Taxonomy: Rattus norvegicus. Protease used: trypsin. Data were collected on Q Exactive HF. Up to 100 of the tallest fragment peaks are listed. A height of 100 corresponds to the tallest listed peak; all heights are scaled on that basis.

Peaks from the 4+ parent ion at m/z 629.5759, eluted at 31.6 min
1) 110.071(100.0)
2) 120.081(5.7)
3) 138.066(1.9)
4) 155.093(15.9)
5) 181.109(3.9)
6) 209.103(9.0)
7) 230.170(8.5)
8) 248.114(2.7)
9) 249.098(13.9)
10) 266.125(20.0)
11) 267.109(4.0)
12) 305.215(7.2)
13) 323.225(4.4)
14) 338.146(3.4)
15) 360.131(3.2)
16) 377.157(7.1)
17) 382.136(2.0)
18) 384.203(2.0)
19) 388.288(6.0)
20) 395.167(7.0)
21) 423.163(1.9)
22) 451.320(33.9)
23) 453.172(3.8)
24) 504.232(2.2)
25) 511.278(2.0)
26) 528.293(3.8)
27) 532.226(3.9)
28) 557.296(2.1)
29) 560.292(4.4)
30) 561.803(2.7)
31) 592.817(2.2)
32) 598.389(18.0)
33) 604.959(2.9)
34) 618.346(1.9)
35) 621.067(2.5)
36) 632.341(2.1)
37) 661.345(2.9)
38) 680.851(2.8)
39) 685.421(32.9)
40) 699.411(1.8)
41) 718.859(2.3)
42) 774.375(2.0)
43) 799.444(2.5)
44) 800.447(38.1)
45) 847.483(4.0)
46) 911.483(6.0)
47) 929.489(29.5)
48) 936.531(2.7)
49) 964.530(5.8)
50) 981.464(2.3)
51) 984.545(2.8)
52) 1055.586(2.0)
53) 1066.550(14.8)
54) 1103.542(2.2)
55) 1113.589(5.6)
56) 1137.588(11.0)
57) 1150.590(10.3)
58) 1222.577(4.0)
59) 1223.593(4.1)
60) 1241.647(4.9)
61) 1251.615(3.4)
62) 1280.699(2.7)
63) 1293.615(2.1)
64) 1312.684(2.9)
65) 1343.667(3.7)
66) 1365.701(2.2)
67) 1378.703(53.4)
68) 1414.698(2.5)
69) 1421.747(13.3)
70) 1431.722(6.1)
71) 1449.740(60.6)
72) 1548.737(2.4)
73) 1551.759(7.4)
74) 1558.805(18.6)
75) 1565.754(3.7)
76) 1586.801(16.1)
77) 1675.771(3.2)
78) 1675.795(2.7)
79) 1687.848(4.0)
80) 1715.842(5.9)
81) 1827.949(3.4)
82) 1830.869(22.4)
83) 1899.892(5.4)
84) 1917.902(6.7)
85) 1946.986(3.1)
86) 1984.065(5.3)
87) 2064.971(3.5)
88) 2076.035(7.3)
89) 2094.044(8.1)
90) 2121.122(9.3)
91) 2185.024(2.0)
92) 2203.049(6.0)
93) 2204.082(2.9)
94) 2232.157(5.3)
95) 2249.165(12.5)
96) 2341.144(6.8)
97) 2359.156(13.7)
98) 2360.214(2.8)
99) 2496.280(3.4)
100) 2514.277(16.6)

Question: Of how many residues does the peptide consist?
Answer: 16 residues in total.

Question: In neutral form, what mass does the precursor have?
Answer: 2514.274 Da, from (m/z − 1.00728) × 4.

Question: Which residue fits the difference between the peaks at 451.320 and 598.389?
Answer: The match is phenylalanine (F): gap 147.069, residue mass 147.068.

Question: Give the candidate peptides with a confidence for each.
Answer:
* HQEHK(+304.21)GEIDAHEDSFK(+304.21) 99%

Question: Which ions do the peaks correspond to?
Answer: 110.071 imm. H, 120.081 imm. F, 181.109 int AH-28, 209.103 int AH, 248.114 b2-18, 249.098 b2-17, 266.125 b2, 267.109 int EH, 305.215 tag ion, 338.146 int AHE, 377.157 b3-18, 382.136 int HED, 384.203 b7^3, 395.167 b3, 451.320 y1, 453.172 int DAHE, 504.232 a4, 511.278 b6^2, 532.226 b4, 560.292 y7-18^2, 598.389 y2, 632.341 b8^2, 680.851 b9-18^2, 685.421 y3, 699.411 int EHK(+304.21), 800.447 y4, 911.483 y5-18, 929.489 y5, 936.531 a5, 964.530 b5, 1066.550 y6, 1137.588 y7, 1150.590 b7, 1365.701 y9, 1378.703 b9, 1421.747 a10, 1431.722 b10-18, 1449.740 b10, 1551.759 y11, 1558.805 a11, 1586.801 b11, 1687.848 a12, 1715.842 b12, 1830.869 b13, 1899.892 b14-18, 1917.902 b14, 1984.065 y12, 2064.971 b15, 2121.122 y13, 2232.157 y14-18, 2360.214 y15-18

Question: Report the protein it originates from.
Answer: Spectrin alpha chain, non-erythrocytic 1 (Sptan1, P16086), residues 403 to 418 (not unique: other genes encoding it, 2).

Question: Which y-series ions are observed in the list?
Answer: y1, y2, y3, y4, y5, y6, y7, y9, y11, y12 and y13.